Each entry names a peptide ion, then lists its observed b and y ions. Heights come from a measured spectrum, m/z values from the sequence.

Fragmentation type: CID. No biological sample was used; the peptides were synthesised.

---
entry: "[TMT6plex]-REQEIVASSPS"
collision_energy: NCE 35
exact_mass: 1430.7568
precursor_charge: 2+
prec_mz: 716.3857
ms2:
- [203.103, 54, "y2"]
- [290.135, 75, "y3"]
- [386.271, 129, "b1"]
- [443.253, 151, "b5++"]
- [448.204, 21, "y5"]
- [492.787, 247, "b6++"]
- [515.314, 75, "b2"]
- [528.306, 516, "b7++"]
- [547.272, 43, "y6"]
- [571.822, 548, "b8++"]
- [615.338, 1000, "b9++"]
- [643.372, 75, "b3"]
- [660.356, 151, "y7"]
- [663.864, 183, "b10++"]
- [772.415, 108, "b4"]
- [885.499, 161, "b5"]
- [917.457, 11, "y9"]
- [984.568, 280, "b6"]
- [1055.605, 226, "b7"]
- [1142.637, 172, "b8"]
- [1229.669, 387, "b9"]

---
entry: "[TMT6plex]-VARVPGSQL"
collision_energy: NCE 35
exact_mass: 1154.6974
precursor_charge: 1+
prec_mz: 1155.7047
ms2:
- [329.239, 104, "b1"]
- [400.276, 194, "b2"]
- [501.267, 254, "y5"]
- [556.377, 940, "b3"]
- [600.335, 119, "y6"]
- [655.445, 597, "b4"]
- [752.498, 15, "b5"]
- [756.436, 119, "y7"]
- [809.519, 134, "b6"]
- [827.473, 284, "y8"]
- [896.552, 224, "b7"]
- [1024.610, 1000, "b8"]

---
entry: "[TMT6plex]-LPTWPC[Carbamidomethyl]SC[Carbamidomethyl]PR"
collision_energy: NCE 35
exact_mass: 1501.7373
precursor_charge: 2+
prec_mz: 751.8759
ms2:
- [272.172, 10, "y2"]
- [343.254, 330, "b1"]
- [440.307, 10, "b2"]
- [481.702, 10, "y7++"]
- [519.234, 20, "y4"]
- [541.355, 40, "b3"]
- [580.752, 40, "y9++"]
- [679.265, 20, "y5"]
- [727.434, 110, "b4"]
- [776.318, 220, "y6"]
- [962.397, 60, "y7"]
- [984.517, 20, "b6"]
- [1063.445, 30, "y8"]
- [1071.549, 20, "b7"]
- [1160.498, 1000, "y9"]
- [1231.580, 40, "b8"]
- [1328.633, 10, "b9"]

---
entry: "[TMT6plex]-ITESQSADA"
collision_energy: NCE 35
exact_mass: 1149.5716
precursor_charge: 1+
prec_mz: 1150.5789
ms2:
- [343.254, 276, "b1"]
- [444.302, 362, "b2"]
- [573.345, 1000, "b3"]
- [578.242, 69, "y6"]
- [660.377, 759, "b4"]
- [788.435, 879, "b5"]
- [808.332, 69, "y8"]
- [875.467, 914, "b6"]
- [946.504, 707, "b7"]
- [1061.531, 1000, "b8"]

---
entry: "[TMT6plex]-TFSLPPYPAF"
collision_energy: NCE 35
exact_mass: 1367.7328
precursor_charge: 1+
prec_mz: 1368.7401
ms2:
- [478.286, 50, "b2"]
- [497.239, 10, "y4"]
- [565.318, 230, "b3"]
- [594.292, 10, "y5"]
- [678.402, 740, "b4"]
- [691.345, 1000, "y6"]
- [775.455, 80, "b5"]
- [804.429, 40, "y7"]
- [1035.571, 500, "b7"]
- [1038.530, 20, "y9"]
- [1132.624, 20, "b8"]
- [1203.661, 220, "b9"]

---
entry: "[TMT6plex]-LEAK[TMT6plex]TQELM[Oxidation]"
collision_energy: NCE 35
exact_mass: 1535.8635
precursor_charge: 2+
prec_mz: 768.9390
ms2:
- [279.137, 10, "y2"]
- [343.254, 40, "b1"]
- [450.800, 50, "b4++"]
- [472.297, 90, "b2"]
- [501.323, 30, "b5++"]
- [543.334, 30, "b3"]
- [565.353, 150, "b6++"]
- [629.874, 770, "b7++"]
- [637.286, 20, "y5"]
- [686.416, 1000, "b8++"]
- [900.592, 40, "b4"]
- [994.544, 20, "y6"]
- [1001.640, 60, "b5"]
- [1065.581, 50, "y7"]
- [1129.698, 10, "b6"]
- [1194.624, 30, "y8"]
- [1258.741, 20, "b7"]
- [1371.825, 10, "b8"]

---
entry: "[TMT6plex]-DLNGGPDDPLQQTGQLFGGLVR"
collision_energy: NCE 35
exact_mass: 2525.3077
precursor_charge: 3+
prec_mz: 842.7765
ms2:
- [274.187, 71, "y2"]
- [345.197, 214, "b1"]
- [387.271, 71, "y3"]
- [444.293, 429, "y4"]
- [445.266, 36, "y8++"]
- [458.281, 143, "b2"]
- [501.314, 536, "y5"]
- [572.324, 143, "b3"]
- [588.330, 71, "y11++"]
- [629.346, 107, "b4"]
- [648.383, 607, "y6"]
- [652.359, 214, "y12++"]
- [686.367, 250, "b5"]
- [708.902, 143, "y13++"]
- [757.428, 321, "y14++"]
- [761.467, 357, "y7"]
- [783.420, 179, "b6"]
- [814.941, 571, "y15++"]
- [872.455, 107, "y16++"]
- [889.525, 143, "y8"]
- [898.447, 179, "b7"]
- [920.981, 1000, "y17++"]
- [946.547, 536, "y9"]
- [949.492, 107, "y18++"]
- [978.003, 179, "y19++"]
- [1013.474, 893, "b8"]
- [1035.024, 179, "y20++"]
- [1047.595, 321, "y10"]
- [1091.566, 250, "y21++"]
- [1110.526, 71, "b9"]
- [1175.653, 321, "y11"]
- [1223.611, 250, "b10"]
- [1303.712, 36, "y12"]
- [1351.669, 179, "b11"]
- [1479.728, 71, "b12"]

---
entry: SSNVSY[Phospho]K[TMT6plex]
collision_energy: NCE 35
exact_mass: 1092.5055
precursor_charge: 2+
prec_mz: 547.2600
ms2:
- [175.071, 20, "b2"]
- [289.114, 110, "b3"]
- [376.276, 160, "y1"]
- [388.183, 320, "b4"]
- [403.207, 60, "y4++"]
- [460.228, 260, "y5++"]
- [475.215, 80, "b5"]
- [503.744, 40, "y6++"]
- [619.305, 250, "y2"]
- [706.337, 1000, "y3"]
- [718.244, 40, "b6"]
- [805.406, 130, "y4"]
- [919.449, 20, "y5"]

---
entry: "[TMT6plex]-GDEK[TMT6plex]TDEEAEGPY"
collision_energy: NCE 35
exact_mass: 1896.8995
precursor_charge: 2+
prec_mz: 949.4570
ms2:
- [279.134, 20, "y2"]
- [336.155, 20, "y3"]
- [402.219, 80, "b2"]
- [531.261, 40, "b3"]
- [536.235, 10, "y5"]
- [552.800, 450, "b6++"]
- [617.322, 120, "b7++"]
- [681.843, 330, "b8++"]
- [717.362, 300, "b9++"]
- [748.851, 10, "y11++"]
- [781.883, 1000, "b10++"]
- [794.320, 20, "y7"]
- [810.394, 520, "b11++"]
- [858.920, 120, "b12++"]
- [888.519, 30, "b4"]
- [1104.594, 160, "b6"]
- [1233.636, 30, "b7"]
- [1362.679, 40, "b8"]
- [1367.653, 20, "y10"]
- [1433.716, 30, "b9"]
- [1496.695, 40, "y11"]
- [1562.759, 30, "b10"]
- [1619.780, 30, "b11"]

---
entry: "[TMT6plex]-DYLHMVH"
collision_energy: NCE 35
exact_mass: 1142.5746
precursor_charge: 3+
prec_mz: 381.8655
ms2:
- [128.076, 10, "y2++"]
- [156.077, 540, "y1"]
- [255.145, 170, "y2"]
- [262.126, 970, "y4++"]
- [318.668, 70, "y5++"]
- [345.197, 540, "b1"]
- [386.186, 130, "y3"]
- [400.200, 420, "y6++"]
- [445.226, 600, "b5++"]
- [494.760, 300, "b6++"]
- [508.260, 790, "b2"]
- [523.245, 590, "y4"]
- [621.345, 1000, "b3"]
- [636.329, 10, "y5"]
- [758.403, 40, "b4"]

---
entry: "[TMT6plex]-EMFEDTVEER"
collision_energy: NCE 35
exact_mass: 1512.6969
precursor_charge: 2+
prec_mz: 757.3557
ms2:
- [304.162, 340, "y2"]
- [359.213, 150, "b1"]
- [433.204, 20, "y3"]
- [490.253, 120, "b2"]
- [532.273, 50, "y4"]
- [633.320, 1000, "y5"]
- [637.322, 120, "b3"]
- [748.347, 330, "y6"]
- [766.364, 110, "b4"]
- [877.390, 70, "y7"]
- [881.391, 910, "b5"]
- [982.439, 100, "b6"]
- [1024.458, 110, "y8"]
- [1081.507, 110, "b7"]
- [1155.499, 170, "y9"]
- [1210.550, 460, "b8"]
- [1339.593, 120, "b9"]

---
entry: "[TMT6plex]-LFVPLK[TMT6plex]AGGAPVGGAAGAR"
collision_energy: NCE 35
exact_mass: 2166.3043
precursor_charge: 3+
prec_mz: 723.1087
ms2:
- [303.178, 10, "y3"]
- [343.254, 200, "b1"]
- [490.323, 340, "b2"]
- [502.273, 30, "y6"]
- [559.295, 70, "y7"]
- [578.897, 390, "b6++"]
- [589.391, 560, "b3"]
- [614.415, 320, "b7++"]
- [642.926, 140, "b8++"]
- [658.363, 60, "y8"]
- [671.437, 270, "b9++"]
- [684.899, 170, "y14++"]
- [686.444, 20, "b4"]
- [706.955, 840, "b10++"]
- [741.441, 20, "y15++"]
- [755.416, 430, "y9"]
- [789.968, 1000, "y16++"]
- [799.528, 40, "b5"]
- [805.016, 120, "b12++"]
- [826.453, 50, "y10"]
- [833.526, 60, "b13++"]
- [839.502, 240, "y17++"]
- [862.037, 160, "b14++"]
- [883.474, 110, "y11"]
- [897.556, 200, "b15++"]
- [913.036, 350, "y18++"]
- [933.074, 110, "b16++"]
- [940.496, 250, "y12"]
- [961.585, 120, "b17++"]
- [997.104, 100, "b18++"]
- [1011.533, 240, "y13"]
- [1368.791, 10, "y14"]
- [1412.903, 30, "b10"]
- [1578.928, 40, "y16"]